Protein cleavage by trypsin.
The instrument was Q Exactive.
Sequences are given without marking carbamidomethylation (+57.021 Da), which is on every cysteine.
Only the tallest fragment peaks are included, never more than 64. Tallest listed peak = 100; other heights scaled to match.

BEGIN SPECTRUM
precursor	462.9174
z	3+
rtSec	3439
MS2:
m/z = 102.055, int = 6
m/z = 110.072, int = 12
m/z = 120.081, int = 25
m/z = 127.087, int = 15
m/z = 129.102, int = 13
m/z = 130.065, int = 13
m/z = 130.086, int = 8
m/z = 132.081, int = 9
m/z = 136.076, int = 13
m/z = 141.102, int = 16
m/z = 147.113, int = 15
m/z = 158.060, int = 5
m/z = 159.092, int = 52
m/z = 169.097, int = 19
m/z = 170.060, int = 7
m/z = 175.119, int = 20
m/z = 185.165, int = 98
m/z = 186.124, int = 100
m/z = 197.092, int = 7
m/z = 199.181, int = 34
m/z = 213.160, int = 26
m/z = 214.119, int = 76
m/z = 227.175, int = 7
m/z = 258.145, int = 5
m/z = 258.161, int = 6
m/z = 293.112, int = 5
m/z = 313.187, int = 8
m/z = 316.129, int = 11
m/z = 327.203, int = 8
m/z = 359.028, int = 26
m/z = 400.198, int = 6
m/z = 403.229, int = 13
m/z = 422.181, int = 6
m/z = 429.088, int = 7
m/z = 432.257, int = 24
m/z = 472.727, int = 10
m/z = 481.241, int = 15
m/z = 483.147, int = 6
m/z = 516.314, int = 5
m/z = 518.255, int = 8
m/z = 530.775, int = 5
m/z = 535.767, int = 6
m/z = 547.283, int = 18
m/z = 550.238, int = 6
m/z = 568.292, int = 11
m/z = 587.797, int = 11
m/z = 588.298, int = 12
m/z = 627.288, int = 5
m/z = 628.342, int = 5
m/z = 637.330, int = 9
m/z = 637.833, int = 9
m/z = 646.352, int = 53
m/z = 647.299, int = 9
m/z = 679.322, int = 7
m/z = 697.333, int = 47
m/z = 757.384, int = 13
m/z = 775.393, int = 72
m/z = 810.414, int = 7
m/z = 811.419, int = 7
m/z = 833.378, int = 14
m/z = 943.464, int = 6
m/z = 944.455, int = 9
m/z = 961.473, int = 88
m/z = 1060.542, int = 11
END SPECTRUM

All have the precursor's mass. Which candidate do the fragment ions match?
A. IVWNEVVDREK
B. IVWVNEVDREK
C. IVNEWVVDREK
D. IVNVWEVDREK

D

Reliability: near certain
Identified fragments:
imm E 102.055
y(1)-H2O 129.102
y(1)-NH3 130.086
y(1) 147.113
imm W 159.092
a(2) 185.165
VN-CO internal 186.124
b(2) 213.160
VN internal 214.119
y(2)-H2O 258.145
VNV internal 313.187
WE internal 316.129
b(3) 327.203
NVW internal 400.198
y(3) 432.257
y(7)-NH3^2+ 472.727
y(7)^2+ 481.241
y(8)^2+ 530.775
y(4) 547.283
y(9)^2+ 587.797
y(9)^2+ isotope 588.298
y(5)-H2O 628.342
y(10)^2+ 637.330
y(10)^2+ isotope 637.833
y(5) 646.352
y(6)-H2O 757.384
y(6) 775.393
y(7)-H2O 943.464
y(7)-NH3 944.455
y(7) 961.473
y(8) 1060.542